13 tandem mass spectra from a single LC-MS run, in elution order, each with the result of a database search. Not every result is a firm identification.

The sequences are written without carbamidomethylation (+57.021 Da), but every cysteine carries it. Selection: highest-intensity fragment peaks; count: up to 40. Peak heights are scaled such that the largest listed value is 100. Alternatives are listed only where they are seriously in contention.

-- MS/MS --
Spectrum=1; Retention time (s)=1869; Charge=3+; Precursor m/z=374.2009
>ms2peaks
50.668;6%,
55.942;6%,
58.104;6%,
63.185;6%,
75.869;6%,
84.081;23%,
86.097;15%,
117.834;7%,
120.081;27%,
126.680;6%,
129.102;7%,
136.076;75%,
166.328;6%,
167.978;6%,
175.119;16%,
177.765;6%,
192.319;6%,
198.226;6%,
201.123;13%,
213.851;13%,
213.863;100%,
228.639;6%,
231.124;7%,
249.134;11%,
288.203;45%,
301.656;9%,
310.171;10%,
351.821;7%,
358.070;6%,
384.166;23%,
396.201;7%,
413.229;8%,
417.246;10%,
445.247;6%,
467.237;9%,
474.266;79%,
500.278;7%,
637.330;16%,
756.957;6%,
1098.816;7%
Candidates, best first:
  KHFAYGELR: very high, 99%
Labelled peaks: y1+ +R 175.119, y2+ +L 288.203, y3+ +E 417.246, y4+ +G 474.266, y5+ +Y 637.330, b3+ +KHF 413.229, b2-NH3+ 249.134, b3-NH3+ 396.201, b4-NH3+ 467.237, imm(K-NH3) 84.081, imm(L/I) 86.097, imm(F) 120.081, imm(Y) 136.076

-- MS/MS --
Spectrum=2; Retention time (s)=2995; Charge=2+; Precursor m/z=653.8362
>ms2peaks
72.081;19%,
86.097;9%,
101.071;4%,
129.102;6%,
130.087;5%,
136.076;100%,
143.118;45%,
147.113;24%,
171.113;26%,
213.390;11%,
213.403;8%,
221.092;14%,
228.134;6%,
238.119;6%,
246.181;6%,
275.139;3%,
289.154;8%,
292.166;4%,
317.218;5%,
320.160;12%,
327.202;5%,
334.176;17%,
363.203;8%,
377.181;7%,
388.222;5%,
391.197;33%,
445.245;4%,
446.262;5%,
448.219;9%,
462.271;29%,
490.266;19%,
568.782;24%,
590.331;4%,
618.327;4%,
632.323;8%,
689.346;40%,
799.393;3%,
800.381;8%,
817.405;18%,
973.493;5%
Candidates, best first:
  GIYGVQGGEEAVK: very high, 99%
Labelled peaks: y1+ +K 147.113, y2+ +V 246.181, y3+ +A 317.218, y4+ +E 446.262, y6+ +GE 632.323, y7+ +G 689.346, y8+ +Q 817.405, y10+ +GV 973.493, y11++ +Y 568.782, b2+ +GI 171.113, b3+ +Y 334.176, b4+ +G 391.197, b5+ +V 490.266, b6+ +Q 618.327, y1-H2O+ 129.102, y1-NH3+ 130.087, y8-H2O+ 799.393, y8-NH3+ 800.381, a2+ 143.118, a4+ 363.203, a5+ 462.271, a6+ 590.331, int(YG) 221.092, int(VQ) 228.134, int(YGV) 320.160, int(YGVQ) 448.219, imm(V) 72.081, imm(L/I) 86.097, imm(Q) 101.071, imm(Y) 136.076

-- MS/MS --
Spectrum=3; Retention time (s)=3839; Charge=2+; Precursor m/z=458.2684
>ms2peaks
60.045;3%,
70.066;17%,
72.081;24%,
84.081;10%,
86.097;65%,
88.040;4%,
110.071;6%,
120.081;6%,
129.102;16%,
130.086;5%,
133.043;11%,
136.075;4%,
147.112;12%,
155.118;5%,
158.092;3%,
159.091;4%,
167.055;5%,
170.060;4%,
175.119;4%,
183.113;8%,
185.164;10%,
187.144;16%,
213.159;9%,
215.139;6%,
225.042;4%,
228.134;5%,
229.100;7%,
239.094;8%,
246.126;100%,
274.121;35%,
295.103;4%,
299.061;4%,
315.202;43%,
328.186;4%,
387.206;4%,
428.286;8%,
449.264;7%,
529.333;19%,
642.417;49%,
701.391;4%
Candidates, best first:
  CIITLPAK: very high, 99%
Labelled peaks: y1+ +K 147.112, y3+ +PA 315.202, y4+ +L 428.286, y5+ +T 529.333, y6+ +I 642.417, b2+ +CI 274.121, b3+ +I 387.206, y1-H2O+ 129.102, y1-NH3+ 130.086, a1+ 133.043, a2+ 246.126, precursor-H2O++ 449.264, int(IT-CO) 187.144, int(IT) 215.139, imm(P) 70.066, imm(K-NH3) 84.081, imm(L/I) 86.097

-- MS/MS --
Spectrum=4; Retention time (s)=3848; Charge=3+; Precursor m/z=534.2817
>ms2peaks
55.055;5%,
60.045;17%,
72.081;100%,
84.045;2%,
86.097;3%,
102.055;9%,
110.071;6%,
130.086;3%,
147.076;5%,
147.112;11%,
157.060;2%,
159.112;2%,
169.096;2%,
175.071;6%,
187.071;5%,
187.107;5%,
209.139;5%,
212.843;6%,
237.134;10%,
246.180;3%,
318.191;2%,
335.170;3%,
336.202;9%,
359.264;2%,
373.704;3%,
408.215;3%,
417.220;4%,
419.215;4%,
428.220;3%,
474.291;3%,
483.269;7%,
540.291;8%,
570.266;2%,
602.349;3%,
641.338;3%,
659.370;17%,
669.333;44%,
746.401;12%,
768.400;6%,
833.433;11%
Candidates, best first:
  HVVFGEVSSGQDLVK: very high, 99%
Labelled peaks: y1+ +K 147.112, y2+ +V 246.180, y3+ +L 359.264, y4+ +D 474.291, y5+ +Q 602.349, y6+ +G 659.370, y7+ +S 746.401, y7++ 373.704, y8+ +S 833.433, y8++ 417.220, b2+ +HV 237.134, b3+ +V 336.202, b4+ +F 483.269, b5+ +G 540.291, b6+ +E 669.333, b6++ 335.170, b7+ +V 768.400, b8++ +S 428.220, y1-NH3+ 130.086, y8-H2O++ 408.215, b3-H2O+ 318.191, b8-H2O++ 419.215, a2+ 209.139, a6+ 641.338, int(SS-CO) 147.076, int(SS-H2O) 157.060, int(VS-CO) 159.112, int(VS-H2O) 169.096, int(SS) 175.071, int(GE) 187.071, int(VS) 187.107, imm(S) 60.045, imm(V) 72.081, imm(E-H2O) 84.045, imm(L/I) 86.097, imm(E) 102.055, imm(H) 110.071

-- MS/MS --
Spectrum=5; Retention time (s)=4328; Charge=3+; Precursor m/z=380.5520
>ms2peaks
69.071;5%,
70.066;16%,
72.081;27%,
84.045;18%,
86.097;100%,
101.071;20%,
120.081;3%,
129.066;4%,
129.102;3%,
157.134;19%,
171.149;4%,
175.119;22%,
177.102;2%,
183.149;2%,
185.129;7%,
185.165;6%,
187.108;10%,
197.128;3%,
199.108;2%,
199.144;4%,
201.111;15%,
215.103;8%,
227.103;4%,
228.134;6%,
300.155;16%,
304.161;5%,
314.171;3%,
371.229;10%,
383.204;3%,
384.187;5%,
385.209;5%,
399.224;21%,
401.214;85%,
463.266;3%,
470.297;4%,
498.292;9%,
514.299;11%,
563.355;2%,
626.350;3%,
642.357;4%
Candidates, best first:
  ALDVVQIPER: very high, 99%
Labelled peaks: y1+ +R 175.119, y2+ +E 304.161, y3+ +P 401.214, y3++ 201.111, y4+ +I 514.299, y5+ +Q 642.357, b2+ +AL 185.129, b3+ +D 300.155, b4+ +V 399.224, b5+ +V 498.292, b6+ +Q 626.350, y3-H2O+ 383.204, y3-NH3+ 384.187, a2+ 157.134, a4+ 371.229, a5+ 470.297, int(VV-CO) 171.149, int(DV-CO) 187.108, int(PE-CO) 199.108, int(VV) 199.144, int(DV) 215.103, int(PE) 227.103, int(VQ) 228.134, int(DVV) 314.171, imm(P) 70.066, imm(V) 72.081, imm(E-H2O) 84.045, imm(L/I) 86.097, imm(Q) 101.071

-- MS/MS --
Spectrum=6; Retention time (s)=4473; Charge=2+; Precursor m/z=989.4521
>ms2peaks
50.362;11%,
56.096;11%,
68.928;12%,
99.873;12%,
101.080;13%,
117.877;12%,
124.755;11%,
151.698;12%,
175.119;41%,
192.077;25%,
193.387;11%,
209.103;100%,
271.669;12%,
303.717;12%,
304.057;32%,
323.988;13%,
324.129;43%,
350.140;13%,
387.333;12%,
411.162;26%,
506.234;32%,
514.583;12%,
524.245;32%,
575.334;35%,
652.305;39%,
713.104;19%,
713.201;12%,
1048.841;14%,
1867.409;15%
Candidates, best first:
  AHDSLQDAGEYTDGMLVR: high, 90%
Labelled peaks: y1+ +R 175.119, y5+ 575.334, b2+ +AH 209.103, b3+ +D 324.129, b4+ +S 411.162, b5+ +L 524.245, b6+ +Q 652.305, b5-H2O+ 506.234

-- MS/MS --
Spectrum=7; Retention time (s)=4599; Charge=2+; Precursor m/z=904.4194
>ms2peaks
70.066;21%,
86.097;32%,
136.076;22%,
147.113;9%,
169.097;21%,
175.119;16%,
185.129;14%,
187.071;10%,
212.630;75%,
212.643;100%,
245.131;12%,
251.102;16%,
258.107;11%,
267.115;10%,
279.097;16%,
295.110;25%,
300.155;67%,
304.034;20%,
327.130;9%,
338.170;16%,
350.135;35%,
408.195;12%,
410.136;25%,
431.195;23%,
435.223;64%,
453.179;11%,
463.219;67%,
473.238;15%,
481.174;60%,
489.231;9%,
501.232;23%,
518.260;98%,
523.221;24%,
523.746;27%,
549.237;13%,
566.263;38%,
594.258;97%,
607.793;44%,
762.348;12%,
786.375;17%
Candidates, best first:
  LADYMPAPYPNEEAAR: high, 90%
Labelled peaks: y1+ +R 175.119, y7+ 786.375, y9++ +PY 523.746, y11++ +PA 607.793, b2+ +LA 185.129, b3+ +D 300.155, b4+ +Y 463.219, b5+ +M 594.258, b7+ +PA 762.348, a4+ 435.223, a5+ 566.263, int(ADY) 350.135, int(DYM) 410.136, int(ADYM) 481.174, imm(P) 70.066, imm(L/I) 86.097, imm(Y) 136.076

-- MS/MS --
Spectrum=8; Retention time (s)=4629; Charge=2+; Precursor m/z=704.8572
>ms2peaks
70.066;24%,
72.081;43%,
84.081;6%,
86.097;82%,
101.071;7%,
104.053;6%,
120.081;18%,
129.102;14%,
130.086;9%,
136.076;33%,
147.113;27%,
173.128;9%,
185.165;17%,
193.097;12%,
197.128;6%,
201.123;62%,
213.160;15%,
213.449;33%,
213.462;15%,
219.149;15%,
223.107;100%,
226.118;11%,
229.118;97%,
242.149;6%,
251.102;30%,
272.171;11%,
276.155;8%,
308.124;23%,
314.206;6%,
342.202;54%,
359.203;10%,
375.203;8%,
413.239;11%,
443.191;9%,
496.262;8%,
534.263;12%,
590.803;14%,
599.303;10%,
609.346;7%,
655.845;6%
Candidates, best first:
  DLLAGYHYSLEK: high, 90%
Labelled peaks: y1+ +K 147.113, y2+ +E 276.155, y9++ 534.263, y10++ +L 590.803, b2+ +DL 229.118, b3+ +L 342.202, b4+ +A 413.239, y1-H2O+ 129.102, y1-NH3+ 130.086, a2+ 201.123, a3+ 314.206, int(YS-CO) 223.107, int(LAG) 242.149, int(YS) 251.102, imm(K-NH3) 84.081, imm(L/I) 86.097, imm(Y) 136.076

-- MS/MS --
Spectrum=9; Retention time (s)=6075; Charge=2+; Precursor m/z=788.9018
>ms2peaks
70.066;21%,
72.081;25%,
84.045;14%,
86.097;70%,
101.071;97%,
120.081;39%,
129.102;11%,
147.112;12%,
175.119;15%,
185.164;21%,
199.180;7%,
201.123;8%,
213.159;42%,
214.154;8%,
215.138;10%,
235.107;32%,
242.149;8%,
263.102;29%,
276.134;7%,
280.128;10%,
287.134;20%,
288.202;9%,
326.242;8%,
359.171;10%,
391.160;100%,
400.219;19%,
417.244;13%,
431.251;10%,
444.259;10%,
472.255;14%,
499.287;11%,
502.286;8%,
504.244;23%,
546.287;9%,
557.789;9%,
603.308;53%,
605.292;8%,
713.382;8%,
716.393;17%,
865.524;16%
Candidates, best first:
  DFQITNAALGEELR: very high, 99%
Labelled peaks: y1+ +R 175.119, y2+ +L 288.202, y3+ +E 417.244, y4+ +E 546.287, y5+ +G 603.308, y6+ +L 716.393, b2+ +DF 263.102, b3+ +Q 391.160, b4+ +I 504.244, b5+ +T 605.292, y3-NH3+ 400.219, a2+ 235.107, int(QI-CO) 214.154, int(IT) 215.138, int(QI) 242.149, int(FQ) 276.134, imm(E-H2O) 84.045, imm(L/I) 86.097, imm(Q) 101.071, imm(F) 120.081
Likely also present: TGQIVDVPVGPGLLGR [z=2] - b3+ 287.134, b5+ 499.287, b7+ 713.382, y9+ 865.524

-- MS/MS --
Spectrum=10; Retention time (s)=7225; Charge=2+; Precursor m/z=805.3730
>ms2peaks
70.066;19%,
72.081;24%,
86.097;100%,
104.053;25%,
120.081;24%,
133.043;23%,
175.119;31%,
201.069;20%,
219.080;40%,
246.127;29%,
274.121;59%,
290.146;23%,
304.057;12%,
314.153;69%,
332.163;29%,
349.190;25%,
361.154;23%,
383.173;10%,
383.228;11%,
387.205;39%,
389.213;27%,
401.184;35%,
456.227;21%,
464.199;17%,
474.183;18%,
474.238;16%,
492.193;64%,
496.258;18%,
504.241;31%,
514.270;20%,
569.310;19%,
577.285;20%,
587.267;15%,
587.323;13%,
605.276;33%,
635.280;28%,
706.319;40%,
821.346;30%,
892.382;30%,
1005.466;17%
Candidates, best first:
  MSLCILADAMDVDR: very high, 99%
Labelled peaks: y1+ +R 175.119, y2+ +D 290.146, y3+ +V 389.213, y4+ +D 504.241, y5+ +M 635.280, y6+ +A 706.319, y7+ +D 821.346, y8+ +A 892.382, y9+ +L 1005.466, b2+ +MS 219.080, b3+ +L 332.163, b4+ +C 492.193, b5+ +I 605.276, b2-H2O+ 201.069, b3-H2O+ 314.153, b4-H2O+ 474.183, b5-H2O+ 587.267, a4+ 464.199, a5+ 577.285, int(LC-CO) 246.127, int(LC) 274.121, int(SLC) 361.154, int(LCI) 387.205, int(SLCI) 474.238, imm(V) 72.081, imm(L/I) 86.097, imm(M) 104.053, imm(C(cam)) 133.043

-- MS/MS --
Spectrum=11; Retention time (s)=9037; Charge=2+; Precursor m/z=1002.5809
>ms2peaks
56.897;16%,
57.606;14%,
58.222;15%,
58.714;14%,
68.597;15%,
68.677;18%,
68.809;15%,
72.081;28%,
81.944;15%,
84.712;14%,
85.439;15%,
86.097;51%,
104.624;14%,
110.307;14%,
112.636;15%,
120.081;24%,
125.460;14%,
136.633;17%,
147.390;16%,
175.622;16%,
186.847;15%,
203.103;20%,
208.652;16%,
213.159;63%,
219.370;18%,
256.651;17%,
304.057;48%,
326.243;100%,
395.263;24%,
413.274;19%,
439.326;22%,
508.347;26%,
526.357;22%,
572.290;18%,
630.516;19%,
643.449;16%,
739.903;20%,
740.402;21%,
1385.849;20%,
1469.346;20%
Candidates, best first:
  IVLISPPPIIEAAWIESR: low, 60%
Labelled peaks: y13++ 739.903, b2+ +IV 213.159, b3+ +L 326.243, b4+ +I 439.326, b5+ +S 526.357, b5-H2O+ 508.347, int(VLIS) 413.274, imm(V) 72.081, imm(L/I) 86.097, y13++ isotope 740.402

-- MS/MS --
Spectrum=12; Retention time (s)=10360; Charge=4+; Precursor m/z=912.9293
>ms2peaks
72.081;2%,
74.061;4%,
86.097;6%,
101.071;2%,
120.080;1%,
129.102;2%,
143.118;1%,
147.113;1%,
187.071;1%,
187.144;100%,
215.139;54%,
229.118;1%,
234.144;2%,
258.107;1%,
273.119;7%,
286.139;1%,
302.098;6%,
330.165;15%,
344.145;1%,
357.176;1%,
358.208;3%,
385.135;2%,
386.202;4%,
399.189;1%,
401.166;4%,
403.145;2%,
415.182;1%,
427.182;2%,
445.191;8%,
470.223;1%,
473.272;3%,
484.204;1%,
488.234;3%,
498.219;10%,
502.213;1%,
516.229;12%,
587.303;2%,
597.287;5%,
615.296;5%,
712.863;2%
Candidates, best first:
  TLDDAVDAAVEAGLHFAVAAGNDNKDACNYSPAASK: low, 60%
Labelled peaks: y1+ +K 147.113, y1++ 74.061, y2+ +S 234.144, y5+ +PAA 473.272, b2+ +TL 215.139, b3+ +D 330.165, b4+ +D 445.191, b5+ +A 516.229, b6+ +V 615.296, y1-H2O+ 129.102, y4-H2O+ 358.208, b4-H2O+ 427.182, b5-H2O+ 498.219, b6-H2O+ 597.287, a2+ 187.144, a5+ 488.234, a6+ 587.303, int(DA) 187.071, int(LD) 229.118, int(DAA) 258.107, int(DAV) 286.139, int(DDA) 302.098, int(LDD) 344.145, int(AVDA) 357.176, int(DDAV) 401.166, int(LDDA) 415.182, imm(V) 72.081, imm(L/I) 86.097, imm(F) 120.080

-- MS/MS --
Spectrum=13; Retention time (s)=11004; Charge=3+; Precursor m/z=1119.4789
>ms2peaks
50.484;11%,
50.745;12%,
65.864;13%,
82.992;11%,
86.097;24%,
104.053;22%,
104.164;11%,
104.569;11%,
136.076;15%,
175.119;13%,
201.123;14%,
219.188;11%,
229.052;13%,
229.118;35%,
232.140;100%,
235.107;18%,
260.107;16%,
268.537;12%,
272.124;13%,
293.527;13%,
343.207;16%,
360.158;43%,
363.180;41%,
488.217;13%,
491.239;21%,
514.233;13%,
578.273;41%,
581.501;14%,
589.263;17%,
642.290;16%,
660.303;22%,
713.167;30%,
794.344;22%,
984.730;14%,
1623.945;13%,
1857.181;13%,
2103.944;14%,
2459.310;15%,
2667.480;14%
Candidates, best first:
  DLMQTAFDSGINMFDNAEAYAAGESESQMGR: high, 90%
Labelled peaks: y1+ +R 175.119, y2+ +G 232.140, y3+ +M 363.180, y4+ +Q 491.239, y5+ +S 578.273, y7+ +SE 794.344, b2+ +DL 229.118, b3+ +M 360.158, b4+ +Q 488.217, b5+ +T 589.263, b6+ +A 660.303, b6-H2O+ 642.290, a2+ 201.123, int(AY) 235.107, int(MQ) 260.107, int(AEA) 272.124, imm(L/I) 86.097, imm(M) 104.053, imm(Y) 136.076

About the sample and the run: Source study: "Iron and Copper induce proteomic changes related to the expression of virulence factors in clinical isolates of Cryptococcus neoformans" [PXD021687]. Sample source (organism): Cryptococcus neoformans VNI. The sample: strain: clinical isolate 2807 (VNI); material: cytoplasmic protein extract of yeast cells; medium: minimal medium. Cleavage enzyme: trypsin. The instrument used was Q Exactive HF.